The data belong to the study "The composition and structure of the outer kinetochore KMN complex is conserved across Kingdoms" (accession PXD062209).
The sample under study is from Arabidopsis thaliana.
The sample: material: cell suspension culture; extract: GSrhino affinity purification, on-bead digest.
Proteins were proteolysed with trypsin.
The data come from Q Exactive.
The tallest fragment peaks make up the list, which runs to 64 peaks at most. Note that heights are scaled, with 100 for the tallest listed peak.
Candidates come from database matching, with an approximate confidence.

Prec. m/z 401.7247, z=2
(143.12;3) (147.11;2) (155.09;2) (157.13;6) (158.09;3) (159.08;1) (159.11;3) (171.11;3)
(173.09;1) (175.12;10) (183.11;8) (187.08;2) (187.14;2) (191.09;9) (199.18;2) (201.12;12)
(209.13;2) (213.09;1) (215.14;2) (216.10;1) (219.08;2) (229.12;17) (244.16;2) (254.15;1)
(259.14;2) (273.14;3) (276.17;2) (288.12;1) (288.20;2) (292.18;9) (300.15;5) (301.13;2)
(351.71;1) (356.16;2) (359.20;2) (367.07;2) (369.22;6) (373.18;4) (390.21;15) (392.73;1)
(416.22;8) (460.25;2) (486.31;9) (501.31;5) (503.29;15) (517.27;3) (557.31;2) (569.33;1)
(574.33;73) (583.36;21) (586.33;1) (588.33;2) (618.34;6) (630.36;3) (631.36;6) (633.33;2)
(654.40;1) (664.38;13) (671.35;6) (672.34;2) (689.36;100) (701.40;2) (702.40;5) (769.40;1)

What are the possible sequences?
IDALNTR
Confidence: 0.99

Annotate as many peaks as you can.
175.12 [y1], 276.17 [y2], 390.21 [y3], 503.29 [y4], 574.33 [y5], 689.36 [y6], 229.12 [b2], 300.15 [b3], 158.09 [y1-NH3], 259.14 [y2-NH3], 373.18 [y3-NH3], 557.31 [y5-NH3], 671.35 [y6-H2O], 672.34 [y6-NH3], 201.12 [a2], 216.10 [internal NT]

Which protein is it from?
Putative Athila retroelement ORF1 protein (At2g07450, Q8S8J9), residues 395 to 401 (not unique: other genes encoding it, 5).

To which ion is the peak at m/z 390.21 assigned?
m/z 390.21 is identified as y3, representing the last 3 residues (NTR), charge 1+.